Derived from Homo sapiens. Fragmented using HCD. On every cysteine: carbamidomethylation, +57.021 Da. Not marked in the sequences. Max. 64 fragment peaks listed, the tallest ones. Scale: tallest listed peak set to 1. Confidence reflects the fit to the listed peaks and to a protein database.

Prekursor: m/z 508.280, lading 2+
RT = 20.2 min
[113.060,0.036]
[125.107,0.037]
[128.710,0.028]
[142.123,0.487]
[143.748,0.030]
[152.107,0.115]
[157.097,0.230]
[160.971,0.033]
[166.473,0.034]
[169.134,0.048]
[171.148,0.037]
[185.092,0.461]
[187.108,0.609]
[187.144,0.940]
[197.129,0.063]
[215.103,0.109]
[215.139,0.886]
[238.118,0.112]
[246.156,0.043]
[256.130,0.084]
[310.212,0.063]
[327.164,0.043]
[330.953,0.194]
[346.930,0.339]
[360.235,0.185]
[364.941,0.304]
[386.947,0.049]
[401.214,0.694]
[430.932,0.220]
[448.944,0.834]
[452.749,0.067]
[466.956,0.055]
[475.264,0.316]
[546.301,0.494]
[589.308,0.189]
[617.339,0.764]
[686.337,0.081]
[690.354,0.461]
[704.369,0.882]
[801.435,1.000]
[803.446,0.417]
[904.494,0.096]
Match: LTPSAAQTAR
Match probability: 99%
Mods: none; Molecular formula: C42H74N14O15; Intensity explained: 58%; Cleavages seen: 6 of 9; Protein match: Lymphotoxin-alpha (LTA, P01374); Species: Homo sapiens; Observed mass: 1014.545 Da; Stretches of unproven order: L1-T2, Q7-T8, A9-R10
Labelled peaks: 246.156: y2, 475.264: y4, 546.301: y5, 617.339: y6, 704.369: y7, 801.435: y8, 401.214: y8++, 215.139: b2, 197.129: b2-H2O, 187.144: a2, 157.097: internal PS-CO, 185.092: internal PS, 238.118: internal PSA-H2O, 256.130: internal PSA, 327.164: internal PSAA